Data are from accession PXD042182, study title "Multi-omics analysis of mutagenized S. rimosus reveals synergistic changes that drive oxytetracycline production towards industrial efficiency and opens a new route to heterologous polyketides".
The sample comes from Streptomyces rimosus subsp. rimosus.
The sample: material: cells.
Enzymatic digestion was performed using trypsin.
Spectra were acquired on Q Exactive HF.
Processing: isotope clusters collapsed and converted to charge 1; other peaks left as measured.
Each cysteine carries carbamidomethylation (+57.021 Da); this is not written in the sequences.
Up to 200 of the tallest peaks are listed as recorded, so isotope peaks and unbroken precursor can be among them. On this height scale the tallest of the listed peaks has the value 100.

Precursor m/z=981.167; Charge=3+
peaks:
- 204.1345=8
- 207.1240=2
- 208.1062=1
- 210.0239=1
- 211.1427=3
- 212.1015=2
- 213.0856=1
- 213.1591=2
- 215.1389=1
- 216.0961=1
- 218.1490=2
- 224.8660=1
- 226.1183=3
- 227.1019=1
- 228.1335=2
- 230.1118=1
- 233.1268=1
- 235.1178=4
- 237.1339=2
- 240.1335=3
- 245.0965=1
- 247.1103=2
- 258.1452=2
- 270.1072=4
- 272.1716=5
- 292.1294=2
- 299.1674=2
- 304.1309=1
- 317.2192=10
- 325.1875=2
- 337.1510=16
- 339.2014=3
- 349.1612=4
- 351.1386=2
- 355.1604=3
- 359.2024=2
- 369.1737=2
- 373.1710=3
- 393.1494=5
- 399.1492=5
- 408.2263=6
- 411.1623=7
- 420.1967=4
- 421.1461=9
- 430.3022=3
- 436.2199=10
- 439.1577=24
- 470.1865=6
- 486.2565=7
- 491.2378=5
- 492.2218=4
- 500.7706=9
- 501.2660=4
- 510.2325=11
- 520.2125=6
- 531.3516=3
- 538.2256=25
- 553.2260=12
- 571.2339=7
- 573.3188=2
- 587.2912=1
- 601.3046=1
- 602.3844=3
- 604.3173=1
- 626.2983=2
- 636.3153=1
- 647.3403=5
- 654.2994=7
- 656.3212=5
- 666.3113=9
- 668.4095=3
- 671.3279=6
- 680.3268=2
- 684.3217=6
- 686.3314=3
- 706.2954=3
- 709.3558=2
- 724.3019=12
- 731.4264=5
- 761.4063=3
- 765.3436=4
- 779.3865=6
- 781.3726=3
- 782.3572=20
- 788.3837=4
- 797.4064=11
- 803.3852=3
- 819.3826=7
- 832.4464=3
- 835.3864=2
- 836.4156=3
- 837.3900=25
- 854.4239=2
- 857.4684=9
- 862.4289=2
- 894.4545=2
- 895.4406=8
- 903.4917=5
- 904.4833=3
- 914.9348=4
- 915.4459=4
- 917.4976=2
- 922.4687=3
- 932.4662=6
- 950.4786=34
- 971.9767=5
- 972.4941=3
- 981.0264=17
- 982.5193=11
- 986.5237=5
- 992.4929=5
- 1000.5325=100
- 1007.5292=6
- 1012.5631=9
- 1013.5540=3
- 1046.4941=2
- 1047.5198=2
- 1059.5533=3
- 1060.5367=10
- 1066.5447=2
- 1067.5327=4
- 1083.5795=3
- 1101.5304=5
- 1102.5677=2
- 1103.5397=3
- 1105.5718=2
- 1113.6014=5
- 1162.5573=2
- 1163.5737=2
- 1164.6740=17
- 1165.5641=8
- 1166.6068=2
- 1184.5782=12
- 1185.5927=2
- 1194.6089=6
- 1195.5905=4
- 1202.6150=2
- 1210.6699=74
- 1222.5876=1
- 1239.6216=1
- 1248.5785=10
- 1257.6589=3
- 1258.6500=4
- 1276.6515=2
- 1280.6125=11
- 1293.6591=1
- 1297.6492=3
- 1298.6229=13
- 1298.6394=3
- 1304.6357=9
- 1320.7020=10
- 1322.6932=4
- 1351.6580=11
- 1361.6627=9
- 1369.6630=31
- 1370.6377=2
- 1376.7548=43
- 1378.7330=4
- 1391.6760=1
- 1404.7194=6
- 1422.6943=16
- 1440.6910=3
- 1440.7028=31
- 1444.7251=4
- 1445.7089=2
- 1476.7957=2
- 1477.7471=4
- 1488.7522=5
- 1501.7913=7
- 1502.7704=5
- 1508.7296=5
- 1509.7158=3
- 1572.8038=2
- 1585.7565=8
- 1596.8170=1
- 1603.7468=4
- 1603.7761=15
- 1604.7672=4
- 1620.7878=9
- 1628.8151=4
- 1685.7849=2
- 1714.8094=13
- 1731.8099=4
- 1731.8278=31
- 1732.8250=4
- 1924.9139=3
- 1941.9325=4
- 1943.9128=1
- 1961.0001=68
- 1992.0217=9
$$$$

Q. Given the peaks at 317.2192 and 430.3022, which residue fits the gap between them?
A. Delta = 113.0830; match: leucine or isoleucine (L/I) (residue mass 113.0841).

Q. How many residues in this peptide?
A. 27 residues in total.

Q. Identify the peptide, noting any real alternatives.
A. EDGHVWLLPHNAAYQPIPGDEATILGK
Match probability: 99%

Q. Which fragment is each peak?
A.
mz,ion
204.1345,y2
317.2192,y3
430.3022,y4
531.3516,y5
602.3844,y6
731.4264,y7
1000.5325,y10
500.7706,y10 2+
1210.6699,y12
1501.7913,y14
1992.0217,y19
1320.7020,y24 2+
439.1577,b4
538.2256,b5
724.3019,b6
837.3900,b7
950.4786,b8
1047.5198,b9
1184.5782,b10
1298.6229,b11
1369.6630,b12
1440.7028,b13
1603.7761,b14
1731.8278,b15
914.9348,b16 2+
421.1461,b4-H2O
520.2125,b5-H2O
706.2954,b6-H2O
819.3826,b7-H2O
932.4662,b8-H2O
1280.6125,b11-H2O
1351.6580,b12-H2O
1422.6943,b13-H2O
1585.7565,b14-H2O
1714.8094,b15-NH3
1304.6357,b24-NH3 2+
411.1623,a4
510.2325,a5
207.1240,int PH-CO
211.1427,int LP
215.1389,int TI
226.1183,int QP
235.1178,int PH
237.1339,int HV
270.1072,int PGD
292.1294,int YQ
339.2014,int QPI
349.1612,int PHN
399.1492,int PGDE
420.1967,int PHNA
470.1865,int PGDEA
491.2378,int PHNAA
571.2339,int PGDEAT
654.2994,int PHNAAY
1604.7672,b14 13C
1732.8250,b15 13C

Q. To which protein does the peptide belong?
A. LexA repressor (lexA2, A0ABY3YYS8), residues 228 to 254.